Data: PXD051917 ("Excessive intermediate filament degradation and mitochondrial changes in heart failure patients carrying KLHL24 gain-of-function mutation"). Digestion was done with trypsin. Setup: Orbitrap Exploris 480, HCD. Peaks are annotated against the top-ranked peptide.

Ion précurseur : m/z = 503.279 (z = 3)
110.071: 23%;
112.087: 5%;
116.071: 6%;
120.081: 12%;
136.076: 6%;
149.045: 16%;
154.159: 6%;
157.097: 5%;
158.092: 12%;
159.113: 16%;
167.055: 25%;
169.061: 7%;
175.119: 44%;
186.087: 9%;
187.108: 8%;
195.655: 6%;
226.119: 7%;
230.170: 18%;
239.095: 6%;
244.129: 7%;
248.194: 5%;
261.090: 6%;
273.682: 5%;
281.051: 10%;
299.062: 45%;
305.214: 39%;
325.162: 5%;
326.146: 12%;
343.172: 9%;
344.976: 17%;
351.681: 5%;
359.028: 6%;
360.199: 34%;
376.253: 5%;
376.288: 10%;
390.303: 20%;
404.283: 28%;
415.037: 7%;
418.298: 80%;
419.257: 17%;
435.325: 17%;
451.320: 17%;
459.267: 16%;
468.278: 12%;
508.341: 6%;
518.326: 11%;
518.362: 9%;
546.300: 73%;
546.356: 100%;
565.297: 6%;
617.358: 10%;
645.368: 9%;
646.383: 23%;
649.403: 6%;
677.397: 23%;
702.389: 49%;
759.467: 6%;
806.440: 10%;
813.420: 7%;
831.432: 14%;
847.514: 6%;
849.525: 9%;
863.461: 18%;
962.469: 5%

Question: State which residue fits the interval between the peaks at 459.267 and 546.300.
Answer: The spacing of 87.033 matches serine (S), whose residue mass is 87.032.

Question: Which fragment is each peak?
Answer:
112.087: immonium R-NH3
157.097: internal-GV
158.092: y1-NH3
159.113: internal-VS-CO
175.119: y1
186.087: internal-GQ
187.108: internal-VS
226.119: internal-GVS-H2O
244.129: internal-GVS
261.090: internal-ME
305.214: whole tag
343.172: y3-NH3
360.199: y3
390.303: a1
418.298: b1
459.267: y4
518.362: a2
546.300: y5
546.356: b2
645.368: y6
649.403: a3
677.397: b3
702.389: y7
806.440: b4
813.420: y8-H2O
831.432: y8
863.461: b5
962.469: y9

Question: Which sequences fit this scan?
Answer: [TMTpro]-LQMEGVSVGQR
Probability correct: 99%